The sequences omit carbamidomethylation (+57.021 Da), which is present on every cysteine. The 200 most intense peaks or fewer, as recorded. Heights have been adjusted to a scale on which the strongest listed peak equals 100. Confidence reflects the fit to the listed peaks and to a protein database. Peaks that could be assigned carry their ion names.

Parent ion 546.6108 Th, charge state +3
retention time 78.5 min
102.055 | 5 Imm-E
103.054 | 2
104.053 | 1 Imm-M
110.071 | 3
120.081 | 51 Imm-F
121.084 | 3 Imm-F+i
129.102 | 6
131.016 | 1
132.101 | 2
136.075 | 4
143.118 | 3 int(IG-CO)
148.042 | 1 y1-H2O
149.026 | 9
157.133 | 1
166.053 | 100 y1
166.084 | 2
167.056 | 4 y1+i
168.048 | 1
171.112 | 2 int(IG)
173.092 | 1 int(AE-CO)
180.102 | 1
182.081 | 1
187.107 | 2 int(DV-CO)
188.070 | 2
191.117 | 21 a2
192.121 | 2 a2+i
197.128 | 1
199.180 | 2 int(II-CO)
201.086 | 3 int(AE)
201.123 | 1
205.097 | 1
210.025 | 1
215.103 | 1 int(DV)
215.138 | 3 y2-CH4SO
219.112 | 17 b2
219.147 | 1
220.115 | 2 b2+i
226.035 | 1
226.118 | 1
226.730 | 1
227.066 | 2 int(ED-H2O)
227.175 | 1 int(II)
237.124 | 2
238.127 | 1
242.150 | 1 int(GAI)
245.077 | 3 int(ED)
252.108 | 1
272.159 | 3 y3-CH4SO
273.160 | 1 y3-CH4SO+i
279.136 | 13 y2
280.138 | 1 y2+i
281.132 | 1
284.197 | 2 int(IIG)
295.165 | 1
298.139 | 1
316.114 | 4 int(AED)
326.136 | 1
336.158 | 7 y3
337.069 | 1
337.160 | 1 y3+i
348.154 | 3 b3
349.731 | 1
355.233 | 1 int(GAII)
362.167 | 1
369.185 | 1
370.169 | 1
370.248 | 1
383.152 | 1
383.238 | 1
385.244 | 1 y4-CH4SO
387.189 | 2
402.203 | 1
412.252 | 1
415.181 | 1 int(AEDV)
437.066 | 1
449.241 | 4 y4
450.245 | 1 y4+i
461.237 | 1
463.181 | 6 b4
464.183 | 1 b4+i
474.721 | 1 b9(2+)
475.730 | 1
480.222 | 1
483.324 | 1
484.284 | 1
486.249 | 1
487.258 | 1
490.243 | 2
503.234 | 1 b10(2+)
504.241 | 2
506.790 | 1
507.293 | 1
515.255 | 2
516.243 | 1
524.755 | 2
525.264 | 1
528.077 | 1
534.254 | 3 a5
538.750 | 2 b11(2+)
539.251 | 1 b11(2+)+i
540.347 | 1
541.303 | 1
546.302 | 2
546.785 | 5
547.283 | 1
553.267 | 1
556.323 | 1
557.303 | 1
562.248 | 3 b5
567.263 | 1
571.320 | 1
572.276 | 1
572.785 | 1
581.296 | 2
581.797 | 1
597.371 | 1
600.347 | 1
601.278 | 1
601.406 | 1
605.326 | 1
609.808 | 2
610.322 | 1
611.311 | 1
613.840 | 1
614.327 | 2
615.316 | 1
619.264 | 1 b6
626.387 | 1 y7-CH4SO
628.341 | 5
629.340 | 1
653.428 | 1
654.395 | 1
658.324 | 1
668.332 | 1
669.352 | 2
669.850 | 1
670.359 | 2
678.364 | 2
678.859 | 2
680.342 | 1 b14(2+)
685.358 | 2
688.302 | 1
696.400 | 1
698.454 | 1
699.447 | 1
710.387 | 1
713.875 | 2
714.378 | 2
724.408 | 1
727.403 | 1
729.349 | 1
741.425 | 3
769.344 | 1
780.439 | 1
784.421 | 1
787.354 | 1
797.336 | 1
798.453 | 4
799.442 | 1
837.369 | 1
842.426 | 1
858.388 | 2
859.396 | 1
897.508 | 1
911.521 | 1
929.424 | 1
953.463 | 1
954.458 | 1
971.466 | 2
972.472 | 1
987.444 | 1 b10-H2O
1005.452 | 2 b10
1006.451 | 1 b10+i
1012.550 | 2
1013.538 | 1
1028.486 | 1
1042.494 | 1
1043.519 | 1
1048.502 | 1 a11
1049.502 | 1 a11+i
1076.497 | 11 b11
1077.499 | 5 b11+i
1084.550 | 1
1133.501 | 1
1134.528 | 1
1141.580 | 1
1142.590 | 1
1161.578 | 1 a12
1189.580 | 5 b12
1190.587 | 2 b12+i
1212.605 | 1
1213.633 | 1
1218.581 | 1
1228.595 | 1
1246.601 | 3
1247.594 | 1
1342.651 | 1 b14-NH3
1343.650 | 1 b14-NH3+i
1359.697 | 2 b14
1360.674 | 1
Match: FAEDVGSNKGAIIGLM(+15.99) (prob. 99%)
Modifications: oxidation on M16
Error: -1.5 ppm
Organism: Homo sapiens
Cleavage: one end was not made by the enzyme
Residues whose order the peaks leave open: F1-A2, S7-K9

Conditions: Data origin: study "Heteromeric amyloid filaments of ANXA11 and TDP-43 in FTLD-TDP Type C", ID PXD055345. The sample was sourced from Homo sapiens. The proteins underwent chymotrypsin digestion. The mass spectrometer used was Q Exactive Plus, with HCD as the fragmentation method.